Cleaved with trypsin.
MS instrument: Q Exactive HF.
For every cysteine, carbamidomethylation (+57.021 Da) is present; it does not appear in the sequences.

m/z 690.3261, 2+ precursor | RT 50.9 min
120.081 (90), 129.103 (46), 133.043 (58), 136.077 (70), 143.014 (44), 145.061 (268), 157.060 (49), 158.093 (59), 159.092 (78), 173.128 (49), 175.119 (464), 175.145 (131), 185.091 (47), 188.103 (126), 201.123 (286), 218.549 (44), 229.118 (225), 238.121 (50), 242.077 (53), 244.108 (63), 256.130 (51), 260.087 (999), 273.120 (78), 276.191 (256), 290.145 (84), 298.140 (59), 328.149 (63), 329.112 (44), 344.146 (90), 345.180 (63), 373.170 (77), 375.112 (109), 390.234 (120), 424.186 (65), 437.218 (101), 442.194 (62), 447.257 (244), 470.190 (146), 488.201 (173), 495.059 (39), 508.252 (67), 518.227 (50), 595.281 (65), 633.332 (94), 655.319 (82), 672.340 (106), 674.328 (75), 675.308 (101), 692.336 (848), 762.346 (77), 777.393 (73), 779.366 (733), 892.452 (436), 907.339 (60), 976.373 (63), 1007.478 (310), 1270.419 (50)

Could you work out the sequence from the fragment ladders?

A neutral mass of 1378.638 Da follows from the precursor at m/z 690.3261 with charge 2+.

y series, reading in from the C-terminus, initial value water plus a proton (19.018):
y1 175.119: +156.101 = R
y2 290.145: +115.026 = D
y3 437.218: +147.073 = F
y4 508.252: +71.034 = A
y5 595.281: +87.029 = S
y6 692.336: +97.055 = P
y7 779.366: +87.030 = S
y8 892.452: +113.086 = L/I
y9 1007.478: +115.026 = D
MH+ - last y ion: 372.17 = a mass that would fit W + W

The b series goes from the N-terminus, and its starting value is a proton (1.007):
b2 145.061: +144.054 = perhaps G + S (order unknown)
b3 260.087: +115.026 = D
b4 373.170: +113.083 = L/I
b5 488.201: +115.031 = D

Combined: <gap 144.054>DLDLSPSAFDR. These steps give only the mass of each gap. Any L could be I.

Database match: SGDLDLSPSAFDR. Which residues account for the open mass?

144.054 = SG (calculated 144.053)
Whole peptide: calculated 1378.636 Da, measured 1378.638.

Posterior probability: 99%
Interpreted peaks:
mz,ion
175.119,y1
290.145,y2
437.218,y3
508.252,y4
595.281,y5
692.336,y6
779.366,y7
892.452,y8
1007.478,y9
145.061,b2
260.087,b3
373.170,b4
488.201,b5
158.093,y1-NH3
273.120,y2-NH3
674.328,y6-H2O
675.308,y6-NH3
762.346,y7-NH3
242.077,b3-H2O
470.190,b5-H2O
173.128,int(LS-CO)
185.091,int(SP)
201.123,int(LS)
229.118,int(DL)
238.121,int(PSA-H2O)
256.130,int(PSA)
344.146,int(DLD)
518.227,int(PSAFD)
120.081,imm. F